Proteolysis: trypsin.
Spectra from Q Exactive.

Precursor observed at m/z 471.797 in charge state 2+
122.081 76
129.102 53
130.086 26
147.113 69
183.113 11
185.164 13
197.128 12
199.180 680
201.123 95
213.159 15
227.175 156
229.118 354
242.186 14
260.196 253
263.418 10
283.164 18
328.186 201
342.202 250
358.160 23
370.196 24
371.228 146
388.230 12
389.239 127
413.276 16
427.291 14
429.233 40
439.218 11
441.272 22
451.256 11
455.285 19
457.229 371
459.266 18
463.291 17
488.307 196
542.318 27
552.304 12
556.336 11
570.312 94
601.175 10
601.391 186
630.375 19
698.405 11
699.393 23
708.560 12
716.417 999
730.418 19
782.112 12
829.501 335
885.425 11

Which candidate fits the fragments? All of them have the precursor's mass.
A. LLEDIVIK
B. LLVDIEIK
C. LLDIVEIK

Best fit: C
Matching the b and y ions to the spectrum gives 5 for A, 7 for B and 10 for C.

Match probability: 0.99
Annotation: 129.102 = y1-H2O | 130.086 = y1-NH3 | 147.113 = y1 | 185.164 = int(IV-CO) | 199.180 = a2 | 201.123 = int(LD-CO) | 213.159 = int(IV) | 227.175 = b2 | 229.118 = int(LD) | 242.186 = y2-H2O | 260.196 = y2 | 328.186 = int(DIV) | 342.202 = b3 | 371.228 = y3-H2O | 389.239 = y3 | 427.291 = a4 | 441.272 = int(LDIV) | 455.285 = b4 | 457.229 = int(DIVE) | 488.307 = y4 | 601.391 = y5 | 698.405 = y6-H2O | 699.393 = y6-NH3 | 716.417 = y6 | 829.501 = y7